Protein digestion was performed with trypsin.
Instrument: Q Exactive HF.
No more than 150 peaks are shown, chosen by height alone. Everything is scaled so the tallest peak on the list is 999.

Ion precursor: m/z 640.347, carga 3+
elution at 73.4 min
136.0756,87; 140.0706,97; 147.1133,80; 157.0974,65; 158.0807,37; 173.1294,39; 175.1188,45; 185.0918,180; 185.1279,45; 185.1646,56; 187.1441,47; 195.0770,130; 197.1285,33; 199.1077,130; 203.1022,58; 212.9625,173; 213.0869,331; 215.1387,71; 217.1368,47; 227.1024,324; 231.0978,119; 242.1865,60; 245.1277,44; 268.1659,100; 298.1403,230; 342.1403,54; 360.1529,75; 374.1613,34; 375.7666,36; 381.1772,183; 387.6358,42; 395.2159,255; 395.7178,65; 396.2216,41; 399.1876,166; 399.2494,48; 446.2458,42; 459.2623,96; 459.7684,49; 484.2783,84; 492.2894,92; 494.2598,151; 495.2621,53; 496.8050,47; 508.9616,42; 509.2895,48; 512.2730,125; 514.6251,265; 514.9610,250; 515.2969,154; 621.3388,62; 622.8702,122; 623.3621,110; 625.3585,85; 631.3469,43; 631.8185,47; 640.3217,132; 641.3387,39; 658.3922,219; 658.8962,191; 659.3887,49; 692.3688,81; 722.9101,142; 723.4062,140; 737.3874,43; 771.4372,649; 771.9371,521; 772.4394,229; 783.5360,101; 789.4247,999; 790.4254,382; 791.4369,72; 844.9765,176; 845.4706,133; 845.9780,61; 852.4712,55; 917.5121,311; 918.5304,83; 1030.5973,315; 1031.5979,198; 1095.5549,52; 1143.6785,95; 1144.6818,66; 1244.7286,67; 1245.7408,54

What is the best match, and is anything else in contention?
1. ETFPEATIIKPAEIFGR | 0.99

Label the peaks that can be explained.
175.1188 y1 | 492.2894 y4 | 621.3388 y5 | 692.3688 y6 | 789.4247 y7 | 395.2159 y7 2+ | 917.5121 y8 | 459.2623 y8 2+ | 1030.5973 y9 | 1143.6785 y10 | 1244.7286 y11 | 622.8702 y11 2+ | 658.3922 y12 2+ | 722.9101 y13 2+ | 771.4372 y14 2+ | 514.6251 y14 3+ | 844.9765 y15 2+ | 231.0978 b2 | 213.0869 b2-H2O | 360.1529 b3-H2O | 203.1022 a2 | 187.1441 TI-CO internal | 197.1285 TI-H2O internal | 199.1077 PE-CO internal | 215.1387 TI internal | 227.1024 PE internal | 242.1865 IK internal | 245.1277 FP internal | 298.1403 PEA internal | 399.1876 PEAT internal | 512.2730 PEATI internal | 625.3585 PEATII internal | 395.7178 y7 2+ isotope | 396.2216 y7 2+ 2nd isotope | 459.7684 y8 2+ isotope | 514.9610 y14 3+ isotope | 515.2969 y14 3+ 2nd isotope | 658.8962 y12 2+ isotope | 723.4062 y13 2+ isotope | 771.9371 y14 2+ isotope | 772.4394 y14 2+ 2nd isotope | 790.4254 y7 isotope | 845.4706 y15 2+ isotope | 845.9780 y15 2+ 2nd isotope | 1031.5979 y9 isotope | 1144.6818 y10 isotope | 1245.7408 y11 isotope